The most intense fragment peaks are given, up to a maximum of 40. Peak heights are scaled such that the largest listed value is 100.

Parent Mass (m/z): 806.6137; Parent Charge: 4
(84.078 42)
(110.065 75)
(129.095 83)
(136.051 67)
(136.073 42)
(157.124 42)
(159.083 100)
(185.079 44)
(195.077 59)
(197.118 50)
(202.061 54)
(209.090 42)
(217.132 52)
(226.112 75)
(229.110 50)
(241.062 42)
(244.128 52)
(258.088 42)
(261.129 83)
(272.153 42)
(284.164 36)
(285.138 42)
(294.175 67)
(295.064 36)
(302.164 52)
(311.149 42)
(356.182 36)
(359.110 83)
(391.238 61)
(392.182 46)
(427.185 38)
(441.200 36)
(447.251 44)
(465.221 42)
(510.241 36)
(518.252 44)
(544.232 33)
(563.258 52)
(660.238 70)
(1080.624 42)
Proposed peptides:
#1 MQEAS(ph)NGKDTMTGHWEIM(ox)GLYIDKPFK [very low]
#2 MQEASNGKDTM(ox)TGHWEIMGLY(ph)IDKPFK [very low]
#3 MQEAS(ph)NGKDTM(ox)TGHWEIMGLYIDKPFK [very low]
#4 M(ox)QEAS(ph)NGKDTMTGHWEIMGLYIDKPFK [very low]
The doubt is over which residue is modified.
Neutral mass: 3222.426 Da
Assignments (first sequence):
(84.078 42) [?]
(110.065 75) [?]
(129.095 83) [?]
(136.051 67) [?]
(136.073 42) [imm. Y]
(157.124 42) [?]
(159.083 100) [?]
(185.079 44) [?]
(195.077 59) [?]
(197.118 50) [?]
(202.061 54) [?]
(209.090 42) [?]
(217.132 52) [?]
(226.112 75) [?]
(229.110 50) [?]
(241.062 42) [?]
(244.128 52) [?]
(258.088 42) [?]
(261.129 83) [?]
(272.153 42) [?]
(284.164 36) [?]
(285.138 42) [?]
(294.175 67) [?]
(295.064 36) [?]
(302.164 52) [?]
(311.149 42) [?]
(356.182 36) [?]
(359.110 83) [?]
(391.238 61) [y(3)]
(392.182 46) [?]
(427.185 38) [?]
(441.200 36) [?]
(447.251 44) [?]
(465.221 42) [?]
(510.241 36) [?]
(518.252 44) [?]
(544.232 33) [?]
(563.258 52) [?]
(660.238 70) [?]
(1080.624 42) [y(9)]

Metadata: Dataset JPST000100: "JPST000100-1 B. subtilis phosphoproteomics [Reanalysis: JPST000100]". Sampled organism(s): Bacillus subtilis. Recorded for this sample: extract: phosphopeptide enrichment. The digesting enzyme was trypsin. The instrument was TripleTOF 5600.